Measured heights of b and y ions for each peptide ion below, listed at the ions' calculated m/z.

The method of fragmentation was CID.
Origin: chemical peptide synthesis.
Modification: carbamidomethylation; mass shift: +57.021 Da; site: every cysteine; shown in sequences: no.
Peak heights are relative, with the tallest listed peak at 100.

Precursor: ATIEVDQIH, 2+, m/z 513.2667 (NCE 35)
[
	156.077 11% [y1]
	173.092 6% [b2]
	269.161 13% [y2]
	286.176 3% [b3]
	397.219 15% [y3]
	415.219 22% [b4]
	427.224 100% [y7++]
	477.748 6% [y8++]
	611.315 62% [y5]
	629.314 6% [b6]
	740.357 62% [y6]
	757.373 3% [b7]
	853.441 27% [y7]
	870.457 11% [b8]
]

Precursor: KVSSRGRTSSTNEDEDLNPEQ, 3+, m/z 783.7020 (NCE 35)
[
	373.172 11% [y3]
	487.215 1% [y4]
	695.855 2% [b13++]
	753.369 8% [b14++]
	817.890 1% [b15++]
	875.404 12% [b16++]
	931.946 12% [b17++]
	988.967 100% [b18++]
	1061.468 2% [y19++]
	1102.015 39% [b20++]
	1111.002 3% [y20++]
]

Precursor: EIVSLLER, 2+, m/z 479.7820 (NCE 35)
[
	175.119 14% [y1]
	243.134 12% [b2]
	304.162 56% [y2]
	309.184 1% [y5++]
	342.202 6% [b3]
	358.719 41% [y6++]
	417.246 100% [y3]
	530.330 35% [y4]
	542.318 3% [b5]
	617.362 99% [y5]
	655.403 2% [b6]
	716.430 34% [y6]
	784.445 2% [b7]
]

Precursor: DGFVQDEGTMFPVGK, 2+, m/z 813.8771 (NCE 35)
[
	320.124 22% [b3]
	400.255 100% [y4]
	419.193 19% [b4]
	540.755 1% [y10++]
	547.251 71% [b5]
	604.784 4% [y11++]
	654.319 22% [y12++]
	662.278 9% [b6]
	678.364 20% [y6]
	727.853 14% [y13++]
	756.364 4% [y14++]
	779.412 14% [y7]
	791.321 24% [b7]
	836.433 35% [y8]
	848.342 4% [b8]
	949.390 13% [b9]
	965.476 21% [y9]
	1080.430 82% [b10]
	1208.562 67% [y11]
	1227.499 88% [b11]
	1307.630 16% [y12]
	1324.551 2% [b12]
	1423.620 28% [b13]
	1480.641 5% [b14]
]

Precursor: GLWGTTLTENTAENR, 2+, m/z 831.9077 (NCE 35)
[
	289.162 8% [y2]
	357.192 6% [b3]
	414.214 7% [b4]
	417.191 4% [y7++]
	418.204 10% [y3]
	467.715 3% [y8++]
	489.242 14% [y4]
	515.261 11% [b5]
	524.257 3% [y9++]
	574.781 7% [y10++]
	590.289 21% [y5]
	616.309 13% [b6]
	625.305 4% [y11++]
	653.815 13% [y12++]
	704.332 38% [y6]
	729.393 32% [b7]
	746.855 51% [y13++]
	803.397 37% [y14++]
	934.422 100% [y8]
	959.483 23% [b9]
	1047.506 46% [y9]
	1073.526 13% [b10]
	1148.554 30% [y10]
	1174.574 15% [b11]
	1245.611 8% [b12]
	1249.602 13% [y11]
	1306.623 14% [y12]
	1374.654 7% [b13]
	1488.697 6% [b14]
]

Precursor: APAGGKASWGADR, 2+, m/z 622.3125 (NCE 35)
[
	175.119 1% [y1]
	240.134 3% [b3]
	290.146 1% [y2]
	297.156 3% [b4]
	354.177 5% [b5]
	361.183 2% [y3]
	418.204 11% [y4]
	445.728 2% [y8++]
	474.238 3% [y9++]
	482.272 17% [b6]
	502.749 23% [y10++]
	535.257 11% [b12++]
	538.268 34% [y11++]
	553.309 6% [b7]
	586.794 100% [y12++]
	604.284 19% [y5]
	640.341 4% [b8]
	691.316 35% [y6]
	762.353 65% [y7]
	826.421 6% [b9]
	883.442 2% [b10]
	890.448 10% [y8]
	947.469 13% [y9]
	954.479 2% [b11]
	1004.491 35% [y10]
	1069.506 16% [b12]
	1075.528 23% [y11]
]

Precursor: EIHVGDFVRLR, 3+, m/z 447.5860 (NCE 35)
[
	243.134 3% [b2]
	345.724 100% [y5++]
	380.193 9% [b3]
	403.238 1% [y6++]
	431.748 75% [y7++]
	479.261 3% [b4]
	481.283 68% [y8++]
	549.812 58% [y9++]
	651.310 13% [b6]
]

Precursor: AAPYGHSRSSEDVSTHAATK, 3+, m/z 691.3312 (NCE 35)
[
	572.263 9% [b11++]
	628.341 18% [y6]
	629.776 27% [b12++]
	679.310 82% [b13++]
	715.373 27% [y7]
	738.358 18% [y14++]
	806.887 18% [y15++]
	814.442 18% [y8]
	835.398 64% [y16++]
	841.880 18% [b16++]
	912.917 18% [b18++]
	916.930 36% [y17++]
	965.456 100% [y18++]
]

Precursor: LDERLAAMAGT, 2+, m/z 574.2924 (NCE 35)
[
	229.118 8% [b2]
	248.124 8% [y3]
	314.177 8% [b5++]
	358.161 4% [b3]
	379.165 21% [y4]
	450.202 38% [y5]
	460.237 21% [y9++]
	486.253 62% [b9++]
	514.262 33% [b4]
	514.763 100% [b10++]
	517.750 21% [y10++]
	521.239 12% [y6]
	627.346 12% [b5]
	634.323 4% [y7]
	698.383 50% [b6]
	769.420 50% [b7]
	790.424 17% [y8]
	900.461 96% [b8]
	919.467 17% [y9]
	971.498 67% [b9]
	1028.519 12% [b10]
]

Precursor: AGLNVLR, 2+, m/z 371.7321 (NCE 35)
[
	129.066 10% [b2]
	175.119 36% [y1]
	242.150 21% [b3]
	251.161 1% [y4++]
	288.203 52% [y2]
	307.703 100% [y5++]
	336.214 8% [y6++]
	356.193 15% [b4]
	387.271 36% [y3]
	455.261 18% [b5]
	501.314 80% [y4]
	568.345 12% [b6]
	614.398 40% [y5]
	671.420 3% [y6]
]

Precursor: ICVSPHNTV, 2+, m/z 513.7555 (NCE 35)
[
	219.134 2% [y2]
	274.122 60% [b2]
	284.148 1% [y5++]
	333.177 2% [y3]
	373.190 26% [b3]
	377.198 1% [y7++]
	404.692 4% [b7++]
	455.216 37% [b8++]
	457.213 25% [y8++]
	460.222 10% [b4]
	470.236 15% [y4]
	567.289 25% [y5]
	654.321 51% [y6]
	694.334 5% [b6]
	753.389 100% [y7]
	808.377 3% [b7]
	909.425 2% [b8]
	913.420 8% [y8]
]

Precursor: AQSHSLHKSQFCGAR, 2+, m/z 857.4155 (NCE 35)
[
	303.178 2% [y3]
	424.194 2% [b4]
	445.236 1% [b8++]
	463.208 3% [y4]
	511.226 7% [b5]
	545.764 4% [y9++]
	610.277 10% [y5]
	624.310 17% [b6]
	626.315 1% [b11++]
	645.822 7% [y11++]
	706.330 6% [b12++]
	714.352 18% [y12++]
	734.841 3% [b13++]
	738.335 10% [y6]
	757.868 30% [y13++]
	761.369 30% [b7]
	770.360 4% [b14++]
	821.897 6% [y14++]
	825.367 100% [y7]
	889.464 21% [b8]
	953.462 48% [y8]
	1090.521 58% [y9]
	1104.554 7% [b10]
	1203.605 24% [y10]
	1251.623 2% [b11]
	1290.637 29% [y11]
	1411.654 1% [b12]
	1427.696 2% [y12]
	1514.728 3% [y13]
	1539.712 4% [b14]
]